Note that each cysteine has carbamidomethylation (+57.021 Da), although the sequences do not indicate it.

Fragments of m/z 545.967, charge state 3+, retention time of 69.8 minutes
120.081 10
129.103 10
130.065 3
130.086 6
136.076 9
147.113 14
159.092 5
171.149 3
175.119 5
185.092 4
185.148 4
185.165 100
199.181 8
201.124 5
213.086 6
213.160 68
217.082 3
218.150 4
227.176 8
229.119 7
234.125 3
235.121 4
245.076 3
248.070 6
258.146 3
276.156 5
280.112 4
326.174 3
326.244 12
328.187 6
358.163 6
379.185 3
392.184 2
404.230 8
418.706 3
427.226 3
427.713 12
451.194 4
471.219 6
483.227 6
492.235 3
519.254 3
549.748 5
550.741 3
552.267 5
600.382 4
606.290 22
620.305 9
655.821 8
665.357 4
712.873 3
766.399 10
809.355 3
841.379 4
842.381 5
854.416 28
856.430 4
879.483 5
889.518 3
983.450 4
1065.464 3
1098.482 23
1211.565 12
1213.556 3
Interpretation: VLLVIDEPHTDWAK (0.99)
Modifications: none; Monoisotopic mass: 1634.8668 Da; Intensity explained: 75%; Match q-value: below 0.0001; From protein: Synapsin-1 (Syn1, O88935); Protein positions: 115-128; Organism: Mus musculus; Precursor neutral mass: 1634.879 Da; Residues the ladder does not order: V1-L2
Peak labels: 147.113 [y1], 218.150 [y2], 404.230 [y3], 519.254 [y4], 620.305 [y5], 379.185 [y6++], 854.416 [y7], 427.713 [y7++], 983.450 [y8], 492.235 [y8++], 1098.482 [y9], 549.748 [y9++], 1211.565 [y10], 606.290 [y10++], 655.821 [y11++], 213.160 [b2], 326.244 [b3], 129.103 [y1-H2O], 130.086 [y1-NH3], 201.124 [y2-NH3], 418.706 [y7-H2O++], 483.227 [y8-H2O++], 185.165 [a2], 199.181 [int(LL-CO)], 217.082 [int(TD)], 227.176 [int(LL)], 229.119 [int(ID)], 235.121 [int(PH)], 245.076 [int(DE)], 328.187 [int(VID)], 358.163 [int(IDE)], 451.194 [int(PHTD)], 159.092 [immonium W]

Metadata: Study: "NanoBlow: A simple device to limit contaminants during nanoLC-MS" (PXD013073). Sampled organism(s): Mus musculus. The study tests a simple gas-curtain device (NanoBlow) that keeps contaminant ions out of the mass spectrometer inlet during nanoLC-MS. A mouse brain tryptic digest was injected repeatedly at two peptide loads to follow contaminant build-up and peptide identifications over many injections. Sample details: material: brain tryptic digest; dose: 100 ng peptide injected. The proteins had been digested by trypsin. Peptides were fragmented with HCD and the spectra were recorded on Q Exactive.